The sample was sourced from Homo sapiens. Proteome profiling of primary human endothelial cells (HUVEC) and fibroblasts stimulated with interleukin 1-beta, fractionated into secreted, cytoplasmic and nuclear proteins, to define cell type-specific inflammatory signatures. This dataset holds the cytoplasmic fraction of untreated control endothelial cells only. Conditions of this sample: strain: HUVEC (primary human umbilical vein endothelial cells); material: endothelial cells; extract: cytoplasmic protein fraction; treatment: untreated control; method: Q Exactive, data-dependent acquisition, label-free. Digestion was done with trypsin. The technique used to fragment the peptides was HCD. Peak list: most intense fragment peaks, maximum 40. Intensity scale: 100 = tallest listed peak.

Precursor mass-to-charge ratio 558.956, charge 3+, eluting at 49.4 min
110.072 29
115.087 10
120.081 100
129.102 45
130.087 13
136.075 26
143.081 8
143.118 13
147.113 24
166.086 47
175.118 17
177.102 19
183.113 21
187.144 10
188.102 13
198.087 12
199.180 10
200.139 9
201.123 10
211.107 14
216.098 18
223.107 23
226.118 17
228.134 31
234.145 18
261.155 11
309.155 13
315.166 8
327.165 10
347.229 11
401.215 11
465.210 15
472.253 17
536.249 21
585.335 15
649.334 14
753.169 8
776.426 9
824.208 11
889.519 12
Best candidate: NTVANSPQTLLAGM(ox)NK
Match confidence: probable
Mods: oxidation on M14
Source protein: ATP-binding cassette sub-family E member 1 (ABCE1, P61221)
Location: 542-557
Neutral mass: 1673.846 Da
Residues the ladder does not order: N1-T2, A4-L10, G13-M14
What each peak is:
| m/z | ion |
|---|---|
| 129.102 | y_1-H2O |
| 147.113 | y_1 |
| 536.249 | y_5 |
| 216.098 | b_2 |
| 472.253 | y_5-CH4SO |
| 585.335 | y_6-CH4SO |
| 465.210 | y_4 |
| 649.334 | y_6 |
| 309.155 | PQT-H2O internal |
| 130.087 | y_1-NH3 |
| 188.102 | a_2 |
| 198.087 | b_2-H2O |
| 261.155 | y_2 |
| 401.215 | y_4-CH4SO |
| 327.165 | PQT internal |
| 315.166 | b_3 |